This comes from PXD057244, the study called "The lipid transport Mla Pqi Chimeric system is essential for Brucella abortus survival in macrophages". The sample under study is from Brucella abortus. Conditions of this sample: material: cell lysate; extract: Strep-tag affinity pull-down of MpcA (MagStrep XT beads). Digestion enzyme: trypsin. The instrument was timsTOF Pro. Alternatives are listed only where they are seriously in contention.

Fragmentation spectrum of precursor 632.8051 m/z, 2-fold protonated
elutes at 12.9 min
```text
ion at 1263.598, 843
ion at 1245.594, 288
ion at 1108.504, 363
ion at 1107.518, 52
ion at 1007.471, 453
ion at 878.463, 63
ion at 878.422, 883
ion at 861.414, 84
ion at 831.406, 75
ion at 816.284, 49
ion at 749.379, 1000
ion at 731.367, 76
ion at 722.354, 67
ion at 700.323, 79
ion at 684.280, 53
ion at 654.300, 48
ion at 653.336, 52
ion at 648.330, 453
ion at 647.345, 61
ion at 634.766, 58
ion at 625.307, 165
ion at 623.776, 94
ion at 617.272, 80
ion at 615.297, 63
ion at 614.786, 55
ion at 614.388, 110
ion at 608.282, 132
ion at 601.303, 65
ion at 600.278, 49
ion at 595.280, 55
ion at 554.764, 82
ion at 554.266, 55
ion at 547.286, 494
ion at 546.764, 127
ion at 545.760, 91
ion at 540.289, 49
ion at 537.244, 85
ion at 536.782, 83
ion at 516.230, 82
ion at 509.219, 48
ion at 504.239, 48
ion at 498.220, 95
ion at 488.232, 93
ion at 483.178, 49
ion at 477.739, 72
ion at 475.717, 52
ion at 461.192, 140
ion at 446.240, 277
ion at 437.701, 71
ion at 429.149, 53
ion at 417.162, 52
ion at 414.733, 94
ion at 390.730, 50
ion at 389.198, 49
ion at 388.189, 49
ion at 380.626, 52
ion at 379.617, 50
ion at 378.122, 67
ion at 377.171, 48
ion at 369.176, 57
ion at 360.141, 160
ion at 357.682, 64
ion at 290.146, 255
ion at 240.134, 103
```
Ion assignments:
290.146: y2 +N(+0.98)R
446.240: y4 +GV
547.286: y5 +T
648.330: y6 +T
749.379: y7 +T
878.422: y8 +E
1007.471: y9 +E
504.239: y9++
1108.504: y10 +T
554.764: y10++
516.230: b5
617.272: b6 +T
731.367: y7-H2O
545.760: y10-H2O++
595.280: y11-H2O++
240.134: b3-H2O
369.176: b4-H2O
498.220: b5-H2O
700.323: b7-H2O
360.141: internal-TEE
461.192: internal-TEET
Sequence: GVTEETTTGVN(+0.98)R
Match confidence: 99%
Mods: deamidation on N11
Theoretical neutral mass: 1263.5943 Da
Precursor mass error: +1.1 ppm
Intensity explained: 57%
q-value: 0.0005
Protein's organism: Brucella abortus
Measured neutral mass: 1263.596 Da
Residues the ladder does not order: G1-V2, G9-V10, N11-R12